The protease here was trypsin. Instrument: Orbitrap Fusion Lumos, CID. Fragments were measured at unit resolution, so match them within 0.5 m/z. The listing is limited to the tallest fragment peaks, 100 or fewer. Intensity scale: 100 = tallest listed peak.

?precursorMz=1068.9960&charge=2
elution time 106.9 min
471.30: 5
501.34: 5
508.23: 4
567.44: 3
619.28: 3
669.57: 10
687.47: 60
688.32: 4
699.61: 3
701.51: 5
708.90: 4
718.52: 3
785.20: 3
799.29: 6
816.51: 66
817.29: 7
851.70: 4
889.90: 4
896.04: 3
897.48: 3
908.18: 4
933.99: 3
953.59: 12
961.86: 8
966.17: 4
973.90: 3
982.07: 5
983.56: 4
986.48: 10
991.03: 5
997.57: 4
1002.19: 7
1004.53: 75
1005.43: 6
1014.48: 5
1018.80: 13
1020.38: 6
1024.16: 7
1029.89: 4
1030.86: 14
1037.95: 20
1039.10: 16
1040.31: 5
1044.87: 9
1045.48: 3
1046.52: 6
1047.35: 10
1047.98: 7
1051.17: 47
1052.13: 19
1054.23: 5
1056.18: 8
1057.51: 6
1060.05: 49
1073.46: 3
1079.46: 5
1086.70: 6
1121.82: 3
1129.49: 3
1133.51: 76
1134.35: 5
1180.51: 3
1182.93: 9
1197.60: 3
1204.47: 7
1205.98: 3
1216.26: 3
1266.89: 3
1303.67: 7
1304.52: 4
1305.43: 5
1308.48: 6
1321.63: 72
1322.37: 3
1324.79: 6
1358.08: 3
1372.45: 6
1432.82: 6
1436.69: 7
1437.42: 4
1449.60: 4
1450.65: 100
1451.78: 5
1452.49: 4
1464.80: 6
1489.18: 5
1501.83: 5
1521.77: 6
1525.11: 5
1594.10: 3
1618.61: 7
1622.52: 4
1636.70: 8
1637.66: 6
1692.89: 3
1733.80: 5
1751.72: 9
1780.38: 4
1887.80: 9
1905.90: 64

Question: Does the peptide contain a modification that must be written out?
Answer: Yes, this peptide carries a TMT 6/10/11-plex tag on the N-terminus.

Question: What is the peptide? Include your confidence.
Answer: [TMT6plex]-RDAEDAMDAMDGAVLDGR
Probability correct: 0.99

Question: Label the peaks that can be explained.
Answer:
* 501.34 = b2
* 687.47 = y7
* 688.32 = y7 M+1
* 701.51 = b4
* 816.51 = b5
* 953.59 = b16++
* 986.48 = y10-H2O
* 1004.53 = y10
* 1005.43 = y10 M+1
* 1060.05 = parent-H2O++
* 1133.51 = b8
* 1134.35 = b8 M+1
* 1303.67 = y13-H2O
* 1321.63 = y13
* 1436.69 = y14
* 1450.65 = b11
* 1451.78 = b11 M+1
* 1636.70 = y16
* 1637.66 = y16 M+1
* 1733.80 = y17-H2O
* 1751.72 = y17
* 1887.80 = b16-H2O
* 1905.90 = b16

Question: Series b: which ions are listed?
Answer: b2, b4, b5, b8, b11 and b16.

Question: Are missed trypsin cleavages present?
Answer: The number of missed sites is 1: after R1.

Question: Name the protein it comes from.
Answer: Serine/arginine-rich splicing factor 2 (SRSF2, Q01130), residues 66 to 83.